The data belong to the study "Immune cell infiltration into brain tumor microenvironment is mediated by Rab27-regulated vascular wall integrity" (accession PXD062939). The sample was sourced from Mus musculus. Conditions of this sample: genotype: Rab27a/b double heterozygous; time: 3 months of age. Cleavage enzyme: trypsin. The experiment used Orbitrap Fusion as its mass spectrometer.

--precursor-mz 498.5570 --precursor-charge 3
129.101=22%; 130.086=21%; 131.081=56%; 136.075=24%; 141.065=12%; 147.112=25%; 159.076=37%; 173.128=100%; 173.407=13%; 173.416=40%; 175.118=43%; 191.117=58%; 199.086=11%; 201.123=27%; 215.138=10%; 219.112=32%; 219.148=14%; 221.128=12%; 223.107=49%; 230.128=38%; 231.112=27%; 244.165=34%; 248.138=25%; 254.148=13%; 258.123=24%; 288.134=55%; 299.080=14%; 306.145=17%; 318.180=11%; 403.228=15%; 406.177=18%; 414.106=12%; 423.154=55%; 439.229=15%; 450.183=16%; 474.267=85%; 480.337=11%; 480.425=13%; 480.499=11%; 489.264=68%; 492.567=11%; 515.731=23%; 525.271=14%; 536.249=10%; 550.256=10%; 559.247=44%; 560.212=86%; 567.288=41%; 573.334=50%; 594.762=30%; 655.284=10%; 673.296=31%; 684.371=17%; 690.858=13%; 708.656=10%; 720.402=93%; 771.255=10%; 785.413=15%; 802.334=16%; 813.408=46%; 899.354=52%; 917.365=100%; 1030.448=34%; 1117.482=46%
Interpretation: GTFASLS[+27.9949]ELHC[+58.0055]DK
Reliability: toss-up, 40%
Could also be: none found
Precursor neutral mass: 1492.649 Da
Ion assignments:
129.101=22% "y1-H2O"; 130.086=21% "y1-NH3"; 131.081=56% "a2"; 136.075=24% "none"; 141.065=12% "b2-H2O"; 147.112=25% "y1"; 159.076=37% "b2"; 173.128=100% "none"; 173.407=13% "none"; 173.416=40% "none"; 175.118=43% "none"; 191.117=58% "none"; 199.086=11% "none"; 201.123=27% "none"; 215.138=10% "none"; 219.112=32% "none"; 219.148=14% "none"; 221.128=12% "none"; 223.107=49% "none"; 230.128=38% "none"; 231.112=27% "none"; 244.165=34% "none"; 248.138=25% "none"; 254.148=13% "none"; 258.123=24% "none"; 288.134=55% "b3-H2O"; 299.080=14% "none"; 306.145=17% "b3"; 318.180=11% "none"; 403.228=15% "none"; 406.177=18% "none"; 414.106=12% "int(HC[+58.0055]D)"; 423.154=55% "y3"; 439.229=15% "none"; 450.183=16% "y7-H2O^2"; 474.267=85% "none"; 480.337=11% "none"; 480.425=13% "none"; 480.499=11% "none"; 489.264=68% "none"; 492.567=11% "none"; 515.731=23% "y8^2"; 525.271=14% "none"; 536.249=10% "none"; 550.256=10% "none"; 559.247=44% "y9^2"; 560.212=86% "y4"; 567.288=41% "none"; 573.334=50% "none"; 594.762=30% "y10^2"; 655.284=10% "y5-H2O"; 673.296=31% "y5"; 684.371=17% "none"; 690.858=13% "none"; 708.656=10% "none"; 720.402=93% "none"; 771.255=10% "none"; 785.413=15% "none"; 802.334=16% "y6"; 813.408=46% "none"; 899.354=52% "y7-H2O"; 917.365=100% "y7"; 1030.448=34% "y8"; 1117.482=46% "y9"